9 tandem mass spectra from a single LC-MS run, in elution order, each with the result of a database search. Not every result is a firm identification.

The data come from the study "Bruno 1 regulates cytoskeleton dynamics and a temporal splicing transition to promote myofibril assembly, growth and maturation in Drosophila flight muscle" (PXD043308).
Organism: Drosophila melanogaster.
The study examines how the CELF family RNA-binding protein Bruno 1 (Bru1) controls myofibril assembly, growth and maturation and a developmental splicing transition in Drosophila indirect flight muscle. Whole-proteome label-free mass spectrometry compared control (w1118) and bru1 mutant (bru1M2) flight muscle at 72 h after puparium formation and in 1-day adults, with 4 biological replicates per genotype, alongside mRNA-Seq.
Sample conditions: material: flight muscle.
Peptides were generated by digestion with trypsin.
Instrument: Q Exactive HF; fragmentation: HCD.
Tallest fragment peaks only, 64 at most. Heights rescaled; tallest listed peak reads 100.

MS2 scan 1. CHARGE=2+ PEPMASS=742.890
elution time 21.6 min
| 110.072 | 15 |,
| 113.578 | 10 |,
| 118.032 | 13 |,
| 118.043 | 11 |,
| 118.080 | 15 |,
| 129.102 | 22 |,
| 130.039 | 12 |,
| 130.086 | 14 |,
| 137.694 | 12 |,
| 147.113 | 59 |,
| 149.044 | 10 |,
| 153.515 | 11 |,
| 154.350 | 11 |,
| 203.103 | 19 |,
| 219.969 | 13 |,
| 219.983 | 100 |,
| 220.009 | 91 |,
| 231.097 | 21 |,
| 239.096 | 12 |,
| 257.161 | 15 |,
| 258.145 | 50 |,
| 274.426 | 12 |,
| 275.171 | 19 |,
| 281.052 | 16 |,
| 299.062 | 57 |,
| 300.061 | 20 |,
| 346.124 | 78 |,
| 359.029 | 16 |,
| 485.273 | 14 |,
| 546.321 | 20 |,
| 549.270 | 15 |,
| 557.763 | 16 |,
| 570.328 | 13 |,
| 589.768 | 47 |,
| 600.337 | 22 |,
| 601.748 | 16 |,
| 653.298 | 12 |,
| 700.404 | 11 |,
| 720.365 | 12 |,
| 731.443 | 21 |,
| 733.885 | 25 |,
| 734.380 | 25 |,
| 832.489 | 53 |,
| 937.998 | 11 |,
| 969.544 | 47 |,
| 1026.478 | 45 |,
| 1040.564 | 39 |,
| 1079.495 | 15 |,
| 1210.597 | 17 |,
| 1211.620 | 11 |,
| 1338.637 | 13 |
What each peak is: 110.072 (H immonium) | 129.102 (y1-H2O) | 130.086 (y1-NH3) | 147.113 (y1) | 203.103 (a2) | 231.097 (b2) | 257.161 (y2-H2O) | 258.145 (y2-NH3) | 275.171 (y2) | 346.124 (b3) | 485.273 (y8 2+) | 546.321 (y5) | 549.270 (b10 2+) | 570.328 (y10 2+) | 653.298 (b6) | 731.443 (y6) | 733.885 (parent-H2O 2+) | 734.380 (parent-NH3 2+) | 832.489 (y7) | 969.544 (y8) | 1026.478 (b9) | 1040.564 (y9) | 1079.495 (b10-H2O) | 1210.597 (b11)
Ranking:
1. TEDVAHTK[+57.0215]SALQK: probable, 90%
Modifications: carbamidomethylation on K8 | Theoretical neutral mass: 1483.7631 Da | Bonds covered: 11 of 12 | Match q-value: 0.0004 | Protein's organism: Drosophila melanogaster | Order not shown by the fragments: T1-E2

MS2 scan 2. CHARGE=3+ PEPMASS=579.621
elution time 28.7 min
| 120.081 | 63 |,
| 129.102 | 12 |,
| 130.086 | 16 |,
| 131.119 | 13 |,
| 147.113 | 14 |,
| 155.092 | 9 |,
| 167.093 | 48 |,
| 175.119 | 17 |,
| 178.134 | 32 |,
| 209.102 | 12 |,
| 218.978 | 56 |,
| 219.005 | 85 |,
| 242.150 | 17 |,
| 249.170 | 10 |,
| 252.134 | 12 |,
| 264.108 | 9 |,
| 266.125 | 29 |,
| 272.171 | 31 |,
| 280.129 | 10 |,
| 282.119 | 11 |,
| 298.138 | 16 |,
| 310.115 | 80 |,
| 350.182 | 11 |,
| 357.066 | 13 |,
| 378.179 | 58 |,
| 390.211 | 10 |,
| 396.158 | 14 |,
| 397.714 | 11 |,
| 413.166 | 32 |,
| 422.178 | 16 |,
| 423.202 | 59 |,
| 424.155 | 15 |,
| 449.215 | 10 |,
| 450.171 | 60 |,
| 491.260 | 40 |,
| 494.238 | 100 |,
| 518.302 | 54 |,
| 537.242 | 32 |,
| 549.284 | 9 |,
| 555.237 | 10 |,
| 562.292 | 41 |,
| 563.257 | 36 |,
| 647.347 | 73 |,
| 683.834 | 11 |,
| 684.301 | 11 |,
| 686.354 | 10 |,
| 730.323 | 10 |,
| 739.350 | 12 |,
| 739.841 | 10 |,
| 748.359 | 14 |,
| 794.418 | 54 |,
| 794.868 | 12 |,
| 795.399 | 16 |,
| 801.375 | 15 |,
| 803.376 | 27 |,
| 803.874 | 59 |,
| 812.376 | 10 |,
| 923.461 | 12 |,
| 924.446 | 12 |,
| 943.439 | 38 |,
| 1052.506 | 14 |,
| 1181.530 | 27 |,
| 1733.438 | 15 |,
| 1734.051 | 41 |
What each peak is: 120.081 (F immonium) | 129.102 (y1-H2O) | 130.086 (y1-NH3) | 147.113 (y1) | 242.150 (b2) | 397.714 (y6 2+) | 518.302 (y4) | 537.242 (b8-NH3 2+) | 647.347 (y5) | 683.834 (y10 2+) | 739.350 (y11-H2O 2+) | 739.841 (y11-NH3 2+) | 748.359 (y11 2+) | 794.418 (y6) | 803.376 (y12-H2O 2+) | 803.874 (y12-NH3 2+) | 812.376 (y12 2+) | 923.461 (y7) | 943.439 (b7) | 1052.506 (y8) | 1181.530 (y9)
Ranking:
1. IQEK[+57.0215]EEEFENTRK: likely, 70%
2. other: unlikely, 30%

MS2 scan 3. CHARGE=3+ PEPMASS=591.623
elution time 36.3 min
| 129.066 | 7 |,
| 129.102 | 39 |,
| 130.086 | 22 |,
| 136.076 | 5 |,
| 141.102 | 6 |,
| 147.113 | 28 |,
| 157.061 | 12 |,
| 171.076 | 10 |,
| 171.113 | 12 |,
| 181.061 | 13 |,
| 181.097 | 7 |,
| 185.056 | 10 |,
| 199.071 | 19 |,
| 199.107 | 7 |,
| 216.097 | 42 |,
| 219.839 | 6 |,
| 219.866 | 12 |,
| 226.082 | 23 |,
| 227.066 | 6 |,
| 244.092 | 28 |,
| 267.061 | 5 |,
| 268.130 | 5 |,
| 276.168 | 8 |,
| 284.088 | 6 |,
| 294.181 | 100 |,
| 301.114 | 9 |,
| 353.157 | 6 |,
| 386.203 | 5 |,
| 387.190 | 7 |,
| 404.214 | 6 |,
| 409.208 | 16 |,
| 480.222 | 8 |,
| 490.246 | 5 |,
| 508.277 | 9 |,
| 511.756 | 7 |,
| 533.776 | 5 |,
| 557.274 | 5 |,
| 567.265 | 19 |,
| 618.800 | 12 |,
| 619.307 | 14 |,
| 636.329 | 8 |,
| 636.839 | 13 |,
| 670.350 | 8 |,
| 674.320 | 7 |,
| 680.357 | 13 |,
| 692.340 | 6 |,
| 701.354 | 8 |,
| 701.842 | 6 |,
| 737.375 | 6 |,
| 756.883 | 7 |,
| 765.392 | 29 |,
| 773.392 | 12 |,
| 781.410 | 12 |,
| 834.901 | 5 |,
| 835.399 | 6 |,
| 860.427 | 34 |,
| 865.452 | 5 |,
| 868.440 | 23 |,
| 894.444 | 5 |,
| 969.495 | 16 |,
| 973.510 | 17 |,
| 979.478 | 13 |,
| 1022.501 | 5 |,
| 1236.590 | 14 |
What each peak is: 129.066 (GA internal) | 129.102 (y1-H2O) | 130.086 (y1-NH3) | 147.113 (y1) | 216.097 (a2) | 226.082 (b2-H2O) | 227.066 (b2-NH3) | 244.092 (b2) | 276.168 (y2-H2O) | 284.088 (b3-NH3) | 294.181 (y2) | 301.114 (b3) | 353.157 (SHQ internal) | 409.208 (y3) | 480.222 (HQVD internal) | 508.277 (y4) | 619.307 (y5-NH3) | 636.329 (y5) | 636.839 (y10 2+) | 674.320 (b12-NH3 2+) | 701.354 (y11 2+) | 756.883 (y13-NH3 2+) | 765.392 (y13 2+) | 773.392 (y6) | 860.427 (y7) | 973.510 (y8)
Ranking:
1. NEGAENK[+57.0215]ISHQVDFK: likely, 70%
2. other: unlikely, 30%

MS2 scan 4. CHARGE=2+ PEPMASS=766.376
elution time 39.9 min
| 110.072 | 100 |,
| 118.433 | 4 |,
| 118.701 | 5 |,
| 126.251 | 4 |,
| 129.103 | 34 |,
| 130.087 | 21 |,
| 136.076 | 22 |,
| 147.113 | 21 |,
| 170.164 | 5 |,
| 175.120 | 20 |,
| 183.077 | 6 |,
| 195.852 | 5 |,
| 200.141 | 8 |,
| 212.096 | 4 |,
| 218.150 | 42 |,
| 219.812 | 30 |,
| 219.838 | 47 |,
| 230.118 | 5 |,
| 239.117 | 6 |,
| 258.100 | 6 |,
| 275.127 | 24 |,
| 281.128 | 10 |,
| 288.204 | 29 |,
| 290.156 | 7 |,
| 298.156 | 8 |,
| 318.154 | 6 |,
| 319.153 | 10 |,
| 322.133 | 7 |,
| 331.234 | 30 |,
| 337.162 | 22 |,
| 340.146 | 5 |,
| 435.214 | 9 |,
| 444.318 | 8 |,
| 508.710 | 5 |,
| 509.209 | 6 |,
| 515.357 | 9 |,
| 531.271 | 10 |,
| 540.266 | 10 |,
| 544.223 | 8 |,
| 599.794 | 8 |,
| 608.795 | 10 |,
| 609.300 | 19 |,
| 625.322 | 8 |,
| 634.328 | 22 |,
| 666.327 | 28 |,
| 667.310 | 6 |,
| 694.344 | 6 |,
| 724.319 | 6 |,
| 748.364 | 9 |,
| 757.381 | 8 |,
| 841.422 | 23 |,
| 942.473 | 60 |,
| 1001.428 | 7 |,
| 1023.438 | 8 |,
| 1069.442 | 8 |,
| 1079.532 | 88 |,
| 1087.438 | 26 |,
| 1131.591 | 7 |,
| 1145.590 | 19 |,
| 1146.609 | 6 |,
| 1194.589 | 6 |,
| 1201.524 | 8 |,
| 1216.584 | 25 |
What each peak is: 110.072 (H immonium) | 129.103 (y1-H2O) | 130.087 (y1-NH3) | 147.113 (y1) | 183.077 (b2-NH3) | 200.141 (y2-H2O) | 218.150 (y2) | 319.153 (b3-H2O) | 331.234 (y3) | 337.162 (b3) | 444.318 (y4) | 508.710 (b9 2+) | 509.209 (b9 2+ 13C) | 515.357 (y5) | 544.223 (b10 2+) | 634.328 (y12-CH4SO 2+) | 666.327 (y12 2+) | 1023.438 (b10-CH4SO) | 1087.438 (b10) | 1194.589 (y11)
Ranking:
1. AQHSNEM[+15.9949]MAAILAK at M+1: possible, 60%
2. AQHSNEMM[+15.9949]AAILAK at M+1: possible, 40%
Localization is not certain.

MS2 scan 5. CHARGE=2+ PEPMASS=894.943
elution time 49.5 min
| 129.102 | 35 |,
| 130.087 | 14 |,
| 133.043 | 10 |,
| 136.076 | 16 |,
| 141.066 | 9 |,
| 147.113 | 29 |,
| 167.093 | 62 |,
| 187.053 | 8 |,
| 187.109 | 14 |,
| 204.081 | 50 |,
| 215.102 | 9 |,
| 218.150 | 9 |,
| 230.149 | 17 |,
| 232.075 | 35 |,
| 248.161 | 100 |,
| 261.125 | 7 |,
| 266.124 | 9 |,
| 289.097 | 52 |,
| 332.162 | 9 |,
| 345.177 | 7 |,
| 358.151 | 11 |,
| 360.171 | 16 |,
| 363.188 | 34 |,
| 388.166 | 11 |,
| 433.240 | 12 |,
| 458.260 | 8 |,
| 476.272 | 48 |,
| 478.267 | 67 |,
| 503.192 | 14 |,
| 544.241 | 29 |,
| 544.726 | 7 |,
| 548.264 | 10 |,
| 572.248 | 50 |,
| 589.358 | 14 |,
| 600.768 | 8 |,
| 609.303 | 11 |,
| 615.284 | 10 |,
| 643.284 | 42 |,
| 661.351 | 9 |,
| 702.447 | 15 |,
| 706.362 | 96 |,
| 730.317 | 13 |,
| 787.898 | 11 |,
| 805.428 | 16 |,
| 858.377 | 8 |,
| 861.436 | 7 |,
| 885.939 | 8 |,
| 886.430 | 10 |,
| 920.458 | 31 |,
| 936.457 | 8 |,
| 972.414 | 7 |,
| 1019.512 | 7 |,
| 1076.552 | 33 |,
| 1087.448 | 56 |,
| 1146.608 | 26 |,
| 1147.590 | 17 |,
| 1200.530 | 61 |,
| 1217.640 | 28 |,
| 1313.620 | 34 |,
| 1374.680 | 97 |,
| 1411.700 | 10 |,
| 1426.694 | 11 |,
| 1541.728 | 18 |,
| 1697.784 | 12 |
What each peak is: 129.102 (y1-H2O) | 130.087 (y1-NH3) | 136.076 (Y immonium) | 147.113 (y1) | 187.109 (a2) | 215.102 (b2) | 230.149 (y2-H2O) | 248.161 (y2) | 266.124 (H[+57.0215]A internal) | 345.177 (y3-H2O) | 358.151 (YH[+57.0215] internal) | 363.188 (y3) | 458.260 (y4-H2O) | 476.272 (y4) | 572.248 (b4) | 589.358 (y5) | 600.768 (b10 2+) | 643.284 (b5) | 702.447 (y6) | 706.362 (y12 2+) | 730.317 (b6) | 787.898 (y13 2+) | 858.377 (b7) | 885.939 (parent-H2O 2+) | 886.430 (parent-NH3 2+) | 972.414 (b8) | 1087.448 (b9) | 1146.608 (y10) | 1200.530 (b10) | 1217.640 (y11) | 1313.620 (b11) | 1426.694 (b12) | 1541.728 (b13)
Ranking:
1. DVYH[+57.0215]ASQNDLILDTK: likely, 75%
2. other: unlikely, 25%

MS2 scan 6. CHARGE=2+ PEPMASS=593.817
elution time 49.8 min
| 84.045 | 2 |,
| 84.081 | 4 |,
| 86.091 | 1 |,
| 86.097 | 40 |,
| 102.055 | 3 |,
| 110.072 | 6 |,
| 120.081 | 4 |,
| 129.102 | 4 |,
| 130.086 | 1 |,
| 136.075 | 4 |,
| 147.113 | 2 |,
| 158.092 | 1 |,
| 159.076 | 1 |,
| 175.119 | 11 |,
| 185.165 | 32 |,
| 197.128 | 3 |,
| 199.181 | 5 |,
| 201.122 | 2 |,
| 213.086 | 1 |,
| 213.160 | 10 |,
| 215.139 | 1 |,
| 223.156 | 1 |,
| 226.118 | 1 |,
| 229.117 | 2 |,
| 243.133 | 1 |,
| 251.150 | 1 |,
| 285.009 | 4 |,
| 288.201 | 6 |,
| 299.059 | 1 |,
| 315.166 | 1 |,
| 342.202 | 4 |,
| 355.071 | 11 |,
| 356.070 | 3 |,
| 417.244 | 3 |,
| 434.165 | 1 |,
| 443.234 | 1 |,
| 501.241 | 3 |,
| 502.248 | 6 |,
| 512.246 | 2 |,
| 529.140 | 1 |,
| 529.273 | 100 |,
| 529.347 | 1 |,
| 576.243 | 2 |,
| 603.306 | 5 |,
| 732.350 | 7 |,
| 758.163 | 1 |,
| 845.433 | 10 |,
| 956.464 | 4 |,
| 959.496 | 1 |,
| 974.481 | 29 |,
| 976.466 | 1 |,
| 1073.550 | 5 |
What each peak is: 84.045 (E-H2O immonium) | 86.097 (L/I immonium) | 102.055 (E immonium) | 158.092 (y1-NH3) | 175.119 (y1) | 185.165 (a2) | 201.122 (VE-CO internal) | 213.160 (b2) | 215.139 (EL-CO internal) | 229.117 (VE internal) | 243.133 (EL internal) | 288.201 (y2) | 342.202 (b3) | 417.244 (y3) | 603.306 (y4) | 732.350 (y5) | 845.433 (y6) | 956.464 (y7-H2O) | 974.481 (y7) | 1073.550 (y8)
Ranking:
1. IVELEE[+57.0215]ELR: likely, 70%
2. other: unlikely, 30%

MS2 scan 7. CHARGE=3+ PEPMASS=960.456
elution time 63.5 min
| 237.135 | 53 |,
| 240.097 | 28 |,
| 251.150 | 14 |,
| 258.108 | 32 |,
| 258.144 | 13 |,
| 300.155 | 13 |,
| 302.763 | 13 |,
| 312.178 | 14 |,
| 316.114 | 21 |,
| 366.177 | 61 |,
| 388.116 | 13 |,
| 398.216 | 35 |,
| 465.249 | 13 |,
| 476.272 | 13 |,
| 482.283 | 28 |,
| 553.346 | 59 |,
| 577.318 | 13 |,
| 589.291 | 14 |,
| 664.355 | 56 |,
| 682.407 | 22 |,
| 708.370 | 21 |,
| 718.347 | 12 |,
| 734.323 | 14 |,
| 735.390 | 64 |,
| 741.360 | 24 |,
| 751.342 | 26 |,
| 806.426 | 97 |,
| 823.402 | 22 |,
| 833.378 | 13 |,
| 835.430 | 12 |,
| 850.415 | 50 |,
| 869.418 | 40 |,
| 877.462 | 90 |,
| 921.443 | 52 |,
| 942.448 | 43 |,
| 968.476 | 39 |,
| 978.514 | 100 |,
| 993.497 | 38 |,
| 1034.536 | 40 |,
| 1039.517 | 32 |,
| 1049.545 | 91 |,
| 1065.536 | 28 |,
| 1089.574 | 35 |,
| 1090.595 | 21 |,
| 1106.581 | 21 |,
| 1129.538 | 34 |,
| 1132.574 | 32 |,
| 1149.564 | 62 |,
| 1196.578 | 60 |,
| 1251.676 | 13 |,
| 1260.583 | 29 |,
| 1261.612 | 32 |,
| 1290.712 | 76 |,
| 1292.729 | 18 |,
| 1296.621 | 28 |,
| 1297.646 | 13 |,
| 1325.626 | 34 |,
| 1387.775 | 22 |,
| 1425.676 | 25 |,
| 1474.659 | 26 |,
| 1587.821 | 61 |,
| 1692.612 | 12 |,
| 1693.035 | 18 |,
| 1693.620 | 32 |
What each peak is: 237.135 (b2) | 258.144 (SLG internal) | 312.178 (y2) | 366.177 (b3) | 465.249 (b4) | 482.283 (y4) | 682.407 (y6) | 741.360 (b6) | 751.342 (b13-NH3 2+) | 869.418 (b7) | 968.476 (b8) | 1039.517 (b9) | 1065.536 (y10-CH4SO) | 1129.538 (y10) | 1196.578 (y11-CH4SO) | 1260.583 (y11) | 1474.659 (y13)
Ranking:
1. VHEVFEQVANSYDVMNDAM[+15.9949]SLGIHR at M+2: probable, 90%
Modifications: oxidation on M19 | Theoretical neutral mass: 2876.3222 Da | Bonds covered: 13 of 24 | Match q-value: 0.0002 | Protein's organism: Drosophila melanogaster | Order not shown by the fragments: V1-H2, F5-E6, N10-Y12, D13-V14, N16-M19, S20-L21, G22-I23, H24-R25

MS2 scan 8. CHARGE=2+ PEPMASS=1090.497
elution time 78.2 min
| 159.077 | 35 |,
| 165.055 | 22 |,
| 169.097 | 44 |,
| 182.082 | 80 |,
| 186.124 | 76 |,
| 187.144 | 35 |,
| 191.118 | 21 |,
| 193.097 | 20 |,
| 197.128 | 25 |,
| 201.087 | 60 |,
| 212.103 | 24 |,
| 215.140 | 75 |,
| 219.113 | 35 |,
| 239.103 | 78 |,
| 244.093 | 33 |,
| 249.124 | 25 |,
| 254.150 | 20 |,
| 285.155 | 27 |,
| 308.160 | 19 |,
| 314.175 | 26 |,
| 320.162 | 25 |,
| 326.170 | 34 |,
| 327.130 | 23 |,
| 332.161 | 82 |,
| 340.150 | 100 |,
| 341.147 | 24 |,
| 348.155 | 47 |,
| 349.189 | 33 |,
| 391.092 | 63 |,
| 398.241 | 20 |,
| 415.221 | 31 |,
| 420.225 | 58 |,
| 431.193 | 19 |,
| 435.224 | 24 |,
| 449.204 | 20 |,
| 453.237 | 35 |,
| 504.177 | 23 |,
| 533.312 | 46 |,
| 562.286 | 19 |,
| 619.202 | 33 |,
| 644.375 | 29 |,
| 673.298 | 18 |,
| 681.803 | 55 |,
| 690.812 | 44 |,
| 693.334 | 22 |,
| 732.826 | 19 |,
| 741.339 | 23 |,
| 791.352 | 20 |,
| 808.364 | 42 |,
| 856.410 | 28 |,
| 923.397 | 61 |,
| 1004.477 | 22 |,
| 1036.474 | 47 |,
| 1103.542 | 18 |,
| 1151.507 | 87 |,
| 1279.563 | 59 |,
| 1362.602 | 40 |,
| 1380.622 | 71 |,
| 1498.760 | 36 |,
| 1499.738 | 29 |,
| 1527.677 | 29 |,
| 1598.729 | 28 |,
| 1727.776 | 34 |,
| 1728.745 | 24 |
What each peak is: 159.077 (TG internal) | 182.082 (y1) | 187.144 (LT-CO internal) | 191.118 (FA-CO internal) | 193.097 (a1) | 197.128 (LT-H2O internal) | 201.087 (AE internal) | 215.140 (LT internal) | 219.113 (FA internal) | 239.103 (y2) | 244.093 (DQ internal) | 249.124 (TF internal) | 320.162 (TFA internal) | 332.161 (b2-NH3) | 340.150 (y3) | 348.155 (FAE internal) | 349.189 (b2) | 391.092 (C[+57.0215]DD internal) | 415.221 (AELT internal) | 420.225 (b3) | 435.224 (y4-H2O) | 449.204 (TFAE internal) | 453.237 (y4) | 504.177 (IC[+57.0215]DD internal) | 533.312 (b4) | 681.803 (b11-H2O 2+) | 690.812 (b11 2+) | 693.334 (b5) | 791.352 (b6-NH3) | 808.364 (b6) | 923.397 (b7) | 1036.474 (b8) | 1151.507 (b9) | 1279.563 (b10) | 1362.602 (b11-H2O) | 1380.622 (b11) | 1527.677 (b12) | 1598.729 (b13) | 1727.776 (b14)
Ranking:
1. [+57.0215]-YKAIC[+57.0215]DDLDQTFAELTGY: possible, 40%
2. YK[+57.0215]AIC[+57.0215]DDLDQTFAELTGY: unlikely, 30%
3. other: unlikely, 30%
Localization is not certain.

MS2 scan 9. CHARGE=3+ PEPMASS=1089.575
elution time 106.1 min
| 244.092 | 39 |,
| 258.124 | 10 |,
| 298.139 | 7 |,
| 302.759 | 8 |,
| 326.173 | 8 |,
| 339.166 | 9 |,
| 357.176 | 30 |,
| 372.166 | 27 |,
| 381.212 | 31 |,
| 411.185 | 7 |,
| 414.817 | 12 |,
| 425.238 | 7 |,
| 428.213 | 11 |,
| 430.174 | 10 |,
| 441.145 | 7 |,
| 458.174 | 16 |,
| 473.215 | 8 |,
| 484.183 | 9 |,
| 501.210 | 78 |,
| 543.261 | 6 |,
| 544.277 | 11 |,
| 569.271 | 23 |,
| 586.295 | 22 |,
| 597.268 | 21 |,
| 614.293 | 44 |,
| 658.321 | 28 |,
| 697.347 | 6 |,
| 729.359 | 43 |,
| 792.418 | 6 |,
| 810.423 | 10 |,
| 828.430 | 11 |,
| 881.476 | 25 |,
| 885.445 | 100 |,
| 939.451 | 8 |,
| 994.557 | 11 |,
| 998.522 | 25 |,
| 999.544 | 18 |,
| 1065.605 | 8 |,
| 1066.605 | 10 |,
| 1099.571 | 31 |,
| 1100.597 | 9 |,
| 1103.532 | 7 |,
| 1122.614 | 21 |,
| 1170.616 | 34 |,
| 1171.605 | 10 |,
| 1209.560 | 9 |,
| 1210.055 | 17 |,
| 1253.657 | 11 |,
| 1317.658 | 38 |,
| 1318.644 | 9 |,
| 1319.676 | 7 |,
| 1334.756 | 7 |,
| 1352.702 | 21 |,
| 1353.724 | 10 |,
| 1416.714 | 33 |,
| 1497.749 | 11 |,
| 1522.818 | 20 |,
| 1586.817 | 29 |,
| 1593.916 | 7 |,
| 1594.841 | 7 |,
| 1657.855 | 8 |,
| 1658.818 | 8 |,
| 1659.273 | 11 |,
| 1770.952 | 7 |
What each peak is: 244.092 (NE internal) | 258.124 (b2) | 326.173 (IPD internal) | 339.166 (NEI-H2O internal) | 357.176 (NEI internal) | 372.166 (b3) | 381.212 (y3) | 425.238 (PDIV internal) | 430.174 (WNE internal) | 473.215 (a4) | 484.183 (b4-NH3) | 501.210 (b4) | 544.277 (y4) | 586.295 (a5) | 597.268 (b5-NH3) | 614.293 (b5) | 658.321 (y5) | 729.359 (y6) | 828.430 (y7) | 885.445 (y8) | 939.451 (b8) | 998.522 (y9) | 1099.571 (y10) | 1170.616 (y11) | 1253.657 (y12-CH4SO) | 1317.658 (y12) | 1416.714 (y13) | 1522.818 (y15-CH4SO) | 1586.817 (y15) | 1657.855 (y16) | 1770.952 (y17)
Ranking:
1. AWNEIPDIVGGSALALAGIVM[+15.9949]ATIGVANYYAK at M+2: confident, 99%
Modifications: oxidation on M21 | Theoretical neutral mass: 3263.6900 Da | Bonds covered: 19 of 31 | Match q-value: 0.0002 | Protein's organism: Drosophila melanogaster | Order not shown by the fragments: A1-W2, P6-I8, V9-A15, G18-I19, Y30-K32